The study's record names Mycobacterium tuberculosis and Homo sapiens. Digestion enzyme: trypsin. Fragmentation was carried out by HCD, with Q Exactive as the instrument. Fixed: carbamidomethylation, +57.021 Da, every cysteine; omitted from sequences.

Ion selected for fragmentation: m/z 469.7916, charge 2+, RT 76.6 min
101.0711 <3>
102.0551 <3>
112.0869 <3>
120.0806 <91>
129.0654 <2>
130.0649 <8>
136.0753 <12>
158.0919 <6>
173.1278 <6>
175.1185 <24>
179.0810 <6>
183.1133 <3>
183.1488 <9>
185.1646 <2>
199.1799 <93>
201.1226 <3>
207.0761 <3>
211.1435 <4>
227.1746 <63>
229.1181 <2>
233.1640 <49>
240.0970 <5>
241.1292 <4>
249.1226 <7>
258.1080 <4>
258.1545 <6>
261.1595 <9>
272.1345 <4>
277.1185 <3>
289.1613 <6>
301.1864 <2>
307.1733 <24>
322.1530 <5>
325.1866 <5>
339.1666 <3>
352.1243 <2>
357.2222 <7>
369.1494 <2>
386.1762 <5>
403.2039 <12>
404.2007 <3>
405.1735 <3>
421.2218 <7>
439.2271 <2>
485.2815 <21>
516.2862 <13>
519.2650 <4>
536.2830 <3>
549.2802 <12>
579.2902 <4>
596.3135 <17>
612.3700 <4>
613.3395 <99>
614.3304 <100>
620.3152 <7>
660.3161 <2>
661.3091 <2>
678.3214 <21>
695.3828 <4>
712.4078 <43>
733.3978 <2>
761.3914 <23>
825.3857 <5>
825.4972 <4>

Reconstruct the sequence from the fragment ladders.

The precursor sits at m/z 469.7916 with charge 2+, so the neutral mass is 937.569 Da.

The y series is read from the C-terminus and starts from water plus a proton (19.018):
y1 175.1185: +156.1007 = R
y2 289.1613: +114.0428 = N
y3 403.2039: +114.0426 = N
y4 516.2862: +113.0823 = L/I
y5 613.3395: +97.0533 = P
y6 712.4078: +99.0683 = V
y7 825.4972: +113.0894 = L/I
Step from the final y ion to the whole peptide (MH+): 113.08 = L/I

Match = IIVPLNNR, mass (calc.) = 937.571 Da. The steps do not tell L from I, so the letters chosen there are not shown by the ladders.

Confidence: 0.99
Peak assignments:
112.0869  R-NH3 immonium
158.0919  y1-NH3
175.1185  y1
183.1488  PL-CO internal
199.1799  a2
211.1435  PL internal
227.1746  b2
272.1345  y2-NH3
289.1613  y2
307.1733  y5++
325.1866  PLN internal
386.1762  y3-NH3
403.2039  y3
439.2271  PLNN internal
516.2862  y4
596.3135  y5-NH3
613.3395  y5
695.3828  y6-NH3
712.4078  y6
825.4972  y7